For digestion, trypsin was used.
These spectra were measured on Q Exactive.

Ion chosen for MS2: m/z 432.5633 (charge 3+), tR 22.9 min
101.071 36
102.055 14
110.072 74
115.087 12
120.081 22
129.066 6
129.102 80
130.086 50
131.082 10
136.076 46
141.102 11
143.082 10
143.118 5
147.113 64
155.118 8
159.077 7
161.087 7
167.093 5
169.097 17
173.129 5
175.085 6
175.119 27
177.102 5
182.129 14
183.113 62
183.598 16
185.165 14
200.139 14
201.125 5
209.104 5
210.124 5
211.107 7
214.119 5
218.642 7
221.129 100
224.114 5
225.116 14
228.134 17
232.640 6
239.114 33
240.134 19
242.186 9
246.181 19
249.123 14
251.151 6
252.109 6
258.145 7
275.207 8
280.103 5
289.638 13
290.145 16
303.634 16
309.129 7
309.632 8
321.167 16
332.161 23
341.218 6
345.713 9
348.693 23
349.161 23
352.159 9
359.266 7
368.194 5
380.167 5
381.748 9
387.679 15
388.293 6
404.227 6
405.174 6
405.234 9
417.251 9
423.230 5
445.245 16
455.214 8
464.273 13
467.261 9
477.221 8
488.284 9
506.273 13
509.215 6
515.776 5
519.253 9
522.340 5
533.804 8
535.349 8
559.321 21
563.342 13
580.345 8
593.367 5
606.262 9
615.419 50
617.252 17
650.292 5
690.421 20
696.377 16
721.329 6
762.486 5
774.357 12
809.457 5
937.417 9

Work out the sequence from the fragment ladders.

Converting the precursor at m/z 432.5633 (3+) to neutral mass gives 1294.668 Da.

y series | from C-terminus | start H2O + H+ (19.018):
y1 147.113: +128.095 = K
y2 246.181: +99.068 = V
y3 359.266: +113.085 = L/I
y5 593.367: +234.101 = a gap consistent with A + Y, or F + S, or H + P
y6 690.421: +97.054 = P
Between the last y ion and the whole peptide (MH+): 605.25 = an unresolved gap

Reading from the N-terminal end, the b series starts at a proton (1.007):
b? 349.161: +348.154 = an unresolved gap
b? 477.221: +128.060 = Q
b? 606.262: +129.041 = E
b? 774.357: +168.095 = a gap consistent with A + P
b? 937.417: +163.060 = Y
What is left from the last b ion to MH+ less water: 340.25 = an unresolved gap

The complement of y 593.367 lies 71.04 from b 774.357: A

The steps fix [348.154]QEPAYLVK, where a mass stands for residues that they leave open. Leu and Ile weigh the same, so both are written L.

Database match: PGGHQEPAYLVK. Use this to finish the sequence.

- PGGH: calculated 348.155, observed 348.154
Total: 1294.667 Da calculated, 1294.668 Da from the precursor.

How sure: secure
Explained peaks:
  101.071 imm Q
  102.055 imm E
  110.072 imm H
  129.102 y1-H2O
  130.086 y1-NH3
  136.076 imm Y
  147.113 y1
  175.085 b4²⁺
  239.114 b5²⁺
  246.181 y2
  252.109 internal GGH
  303.634 b6²⁺
  321.167 a4
  332.161 internal PAY
  345.713 y6²⁺
  349.161 b4
  352.159 b7²⁺
  359.266 y3
  380.167 internal GGHQ
  387.679 b8²⁺
  445.245 internal PAYL
  477.221 b5
  593.367 y5
  606.262 b6
  690.421 y6
  774.357 b8
  937.417 b9